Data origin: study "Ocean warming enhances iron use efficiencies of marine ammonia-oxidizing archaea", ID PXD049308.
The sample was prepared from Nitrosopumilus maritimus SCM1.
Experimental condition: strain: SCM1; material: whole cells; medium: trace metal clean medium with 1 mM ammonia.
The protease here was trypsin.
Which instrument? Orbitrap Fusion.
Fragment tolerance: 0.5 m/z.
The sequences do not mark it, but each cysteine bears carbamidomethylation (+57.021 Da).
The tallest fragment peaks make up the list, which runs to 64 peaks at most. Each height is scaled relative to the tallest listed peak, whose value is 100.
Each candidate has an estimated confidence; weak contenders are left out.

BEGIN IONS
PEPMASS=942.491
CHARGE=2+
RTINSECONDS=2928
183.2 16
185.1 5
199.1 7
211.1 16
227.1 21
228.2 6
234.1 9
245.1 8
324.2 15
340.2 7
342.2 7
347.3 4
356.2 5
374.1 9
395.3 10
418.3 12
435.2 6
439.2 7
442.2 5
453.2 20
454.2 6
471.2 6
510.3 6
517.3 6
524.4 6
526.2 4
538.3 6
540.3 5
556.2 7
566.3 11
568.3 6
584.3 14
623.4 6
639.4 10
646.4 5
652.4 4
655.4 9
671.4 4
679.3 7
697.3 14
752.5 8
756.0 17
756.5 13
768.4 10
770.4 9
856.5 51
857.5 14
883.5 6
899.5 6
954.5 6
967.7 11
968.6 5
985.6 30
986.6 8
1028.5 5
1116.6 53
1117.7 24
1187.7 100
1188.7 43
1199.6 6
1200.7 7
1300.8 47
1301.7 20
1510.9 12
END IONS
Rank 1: EDEPLLAMEPIEVAISK, very strong
PTMs: none
Molecular formula: C83H138N18O29S
Calculated monoisotopic mass: 1882.9598 Da
Bonds covered: 13 of 16
Source protein: UDP-glucose/GDP-mannose dehydrogenase (Nmar_0094, A9A133)
Taxon: Nitrosopumilus maritimus
Observed mass: 1882.967 Da
Residues whose order the peaks leave open: E1-D2, P10-I11, S16-K17
Fragment ions: 227.1 b2-H2O+ | 234.1 y2+ | 245.1 b2+ | 347.3 y3+ | 356.2 b3-H2O+ | 374.1 b3+ | 418.3 y4+ | 453.2 b4-H2O+ | 471.2 b4+ | 517.3 y5+ | 556.2 a5+ | 566.3 b5-H2O+ | 584.3 b5+ | 646.4 y6+ | 679.3 b6-H2O+ | 697.3 b6+ | 756.0 y14++ | 768.4 b7+ | 856.5 y8+ | 857.5 y8+ M+1 | 899.5 b8+ | 967.7 y9-H2O+ | 985.6 y9+ | 986.6 y9+ M+1 | 1028.5 b9+ | 1116.6 y10+ | 1117.7 y10+ M+1 | 1187.7 y11+ | 1188.7 y11+ M+1 | 1300.8 y12+ | 1301.7 y12+ M+1 | 1510.9 y14+